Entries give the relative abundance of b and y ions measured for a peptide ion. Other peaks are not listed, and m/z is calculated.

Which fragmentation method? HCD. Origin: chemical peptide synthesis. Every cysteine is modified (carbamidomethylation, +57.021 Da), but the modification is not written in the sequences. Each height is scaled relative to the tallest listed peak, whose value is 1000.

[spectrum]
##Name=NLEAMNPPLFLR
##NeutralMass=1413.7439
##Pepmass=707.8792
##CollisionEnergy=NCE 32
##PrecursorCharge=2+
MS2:
175.119/60 y1
228.134/380 b2
288.203/30 y2
357.177/260 b3
371.734/90 y6^2
428.214/170 b4
435.271/40 y3
548.355/10 y4
559.254/30 b5
645.408/120 y5
673.297/10 b6
742.461/1000 y6
856.504/420 y7
987.544/290 y8
1058.582/360 y9
1187.624/290 y10

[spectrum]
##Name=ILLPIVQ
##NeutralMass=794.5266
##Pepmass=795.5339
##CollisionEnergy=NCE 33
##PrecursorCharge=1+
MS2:
147.076/120 y1
227.175/270 b2
246.145/720 y2
340.259/110 b3
437.312/200 b4
456.282/1000 y4
550.396/40 b5
569.366/120 y5
649.465/60 b6

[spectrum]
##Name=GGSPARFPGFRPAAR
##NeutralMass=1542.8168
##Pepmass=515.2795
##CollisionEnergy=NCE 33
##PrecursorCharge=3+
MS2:
115.050/78 b2
175.119/549 y1
202.082/235 b3
207.627/137 y4^2
299.135/59 b4
317.193/39 y3
359.211/59 y6^2
414.246/1000 y4
436.248/235 y8^2
509.783/333 y9^2
526.273/118 b6
565.796/373 b11^2
623.352/118 y11^2
649.841/118 b13^2
671.878/392 y12^2
673.342/118 b7
685.360/412 b14^2
715.394/39 y13^2
827.416/78 b9
974.484/39 b10